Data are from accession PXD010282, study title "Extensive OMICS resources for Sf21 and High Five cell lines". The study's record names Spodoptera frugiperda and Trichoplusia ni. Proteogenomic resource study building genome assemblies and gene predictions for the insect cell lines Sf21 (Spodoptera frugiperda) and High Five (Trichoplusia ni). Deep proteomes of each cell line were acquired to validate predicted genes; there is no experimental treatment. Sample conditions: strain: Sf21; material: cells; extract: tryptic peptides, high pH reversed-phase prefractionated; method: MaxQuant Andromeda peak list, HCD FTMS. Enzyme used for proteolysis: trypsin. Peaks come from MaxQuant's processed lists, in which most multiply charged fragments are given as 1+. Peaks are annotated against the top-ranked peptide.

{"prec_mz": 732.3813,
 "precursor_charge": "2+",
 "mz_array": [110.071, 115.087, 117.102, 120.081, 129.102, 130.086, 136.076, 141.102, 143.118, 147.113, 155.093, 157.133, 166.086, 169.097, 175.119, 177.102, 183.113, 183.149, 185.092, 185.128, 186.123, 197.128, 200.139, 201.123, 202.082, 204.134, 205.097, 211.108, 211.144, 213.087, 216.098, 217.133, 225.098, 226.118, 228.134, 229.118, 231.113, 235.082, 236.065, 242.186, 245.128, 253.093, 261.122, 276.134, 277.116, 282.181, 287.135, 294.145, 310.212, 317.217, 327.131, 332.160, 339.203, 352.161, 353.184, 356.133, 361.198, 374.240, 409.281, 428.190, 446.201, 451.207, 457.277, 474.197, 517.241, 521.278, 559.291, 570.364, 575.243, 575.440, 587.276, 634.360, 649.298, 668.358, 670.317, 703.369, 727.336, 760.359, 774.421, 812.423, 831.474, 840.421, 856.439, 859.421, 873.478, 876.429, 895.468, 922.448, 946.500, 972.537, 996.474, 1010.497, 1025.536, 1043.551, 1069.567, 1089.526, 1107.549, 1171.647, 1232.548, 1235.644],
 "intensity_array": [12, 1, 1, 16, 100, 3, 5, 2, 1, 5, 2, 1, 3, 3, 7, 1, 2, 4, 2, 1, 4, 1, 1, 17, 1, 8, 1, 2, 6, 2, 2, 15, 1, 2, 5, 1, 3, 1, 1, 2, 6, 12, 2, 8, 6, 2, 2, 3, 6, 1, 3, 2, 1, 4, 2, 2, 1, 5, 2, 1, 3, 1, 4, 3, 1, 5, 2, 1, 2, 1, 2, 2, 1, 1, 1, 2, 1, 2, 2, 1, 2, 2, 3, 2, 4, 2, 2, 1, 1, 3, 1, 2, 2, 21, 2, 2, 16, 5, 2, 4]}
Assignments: {"120.081": "Imm-F", "129.102": "y1-H2O", "130.086": "y1-NH3", "147.113": "y1", "186.123": "y2-H2O", "201.123": "a2", "204.134": "y2", "211.108": "b2-H2O", "228.134": "int(GLG)", "229.118": "b2", "317.217": "y3", "327.131": "int(PDN)", "339.203": "b3-H2O", "374.240": "y4", "457.277": "y5-CH4SO", "474.197": "int(PDNF)", "521.278": "y5", "570.364": "y6-CH4SO", "634.360": "y6", "831.474": "y8-CH4SO", "895.468": "y8", "946.500": "y9-CH4SO", "1010.497": "y9", "1043.551": "y10-CH4SO", "1107.549": "y10", "1171.647": "y11-CH4SO", "1235.644": "y11"}
Likeliest peptide: DIKPDNFLM(+15.99)GLGK
How sure: very high, 99%
Formula: C65H106N16O20S
Monoisotopic mass: 1462.7490 Da
Bonds covered: 10 of 12
Neutral mass: 1462.748 Da
Residues the ladder does not order: D1-I2, N6-F7